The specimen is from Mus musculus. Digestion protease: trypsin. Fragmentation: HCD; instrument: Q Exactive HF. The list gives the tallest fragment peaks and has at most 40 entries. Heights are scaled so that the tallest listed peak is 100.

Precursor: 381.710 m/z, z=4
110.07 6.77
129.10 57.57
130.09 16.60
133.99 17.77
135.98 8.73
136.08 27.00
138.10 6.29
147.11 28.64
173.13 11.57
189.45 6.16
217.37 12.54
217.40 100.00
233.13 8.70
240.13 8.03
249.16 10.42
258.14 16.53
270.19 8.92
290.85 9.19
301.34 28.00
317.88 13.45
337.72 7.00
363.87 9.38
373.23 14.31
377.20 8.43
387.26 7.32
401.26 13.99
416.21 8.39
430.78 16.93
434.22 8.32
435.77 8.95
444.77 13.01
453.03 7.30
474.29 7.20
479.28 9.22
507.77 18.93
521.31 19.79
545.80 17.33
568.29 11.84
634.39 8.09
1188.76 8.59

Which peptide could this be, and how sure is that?
IIRRYVSSDGTEK 0.99

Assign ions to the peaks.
{"129.10": "y1-H2O", "147.11": "y1", "136.08": "imm Y", "545.80": "b9++", "130.09": "y1-NH3", "258.14": "y2-H2O", "401.26": "b6++", "444.77": "b7++", "479.28": "b8-H2O++", "435.77": "b7-H2O++", "270.19": "b4++", "377.20": "y3", "416.21": "y4-H2O", "434.22": "y4"}